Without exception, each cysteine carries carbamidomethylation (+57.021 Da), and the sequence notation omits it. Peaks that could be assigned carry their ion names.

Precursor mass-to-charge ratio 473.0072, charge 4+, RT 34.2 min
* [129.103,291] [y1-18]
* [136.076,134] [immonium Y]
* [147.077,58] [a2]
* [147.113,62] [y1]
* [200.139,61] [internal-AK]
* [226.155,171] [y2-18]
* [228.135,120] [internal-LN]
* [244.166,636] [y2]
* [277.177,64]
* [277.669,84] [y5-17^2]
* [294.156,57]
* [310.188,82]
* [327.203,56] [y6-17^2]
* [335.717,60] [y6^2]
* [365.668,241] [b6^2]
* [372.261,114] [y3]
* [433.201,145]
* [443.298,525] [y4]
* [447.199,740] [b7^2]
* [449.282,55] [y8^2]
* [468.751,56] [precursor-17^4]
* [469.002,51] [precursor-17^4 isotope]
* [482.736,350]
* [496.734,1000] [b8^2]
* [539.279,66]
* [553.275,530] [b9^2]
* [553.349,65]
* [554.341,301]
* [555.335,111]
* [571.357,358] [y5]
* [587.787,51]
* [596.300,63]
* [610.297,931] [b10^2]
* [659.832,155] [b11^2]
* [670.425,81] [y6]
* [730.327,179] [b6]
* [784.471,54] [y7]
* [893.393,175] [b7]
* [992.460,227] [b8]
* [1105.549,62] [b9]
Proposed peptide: SSFRHDYVLNVQAKPK
Est. probability: 0.99
Formula: C85H133N25O24 | Calculated mass: 1887.9955 Da | Bond coverage: 10 of 15 | From protein: Carbonic anhydrase 5B, mitochondrial (CA5B, Q9Y2D0) | Organism: Homo sapiens | Residues whose order the peaks leave open: S1-D6

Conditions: This one is from Homo sapiens. The proteins were cleaved with trypsin. Fragmentation type: HCD.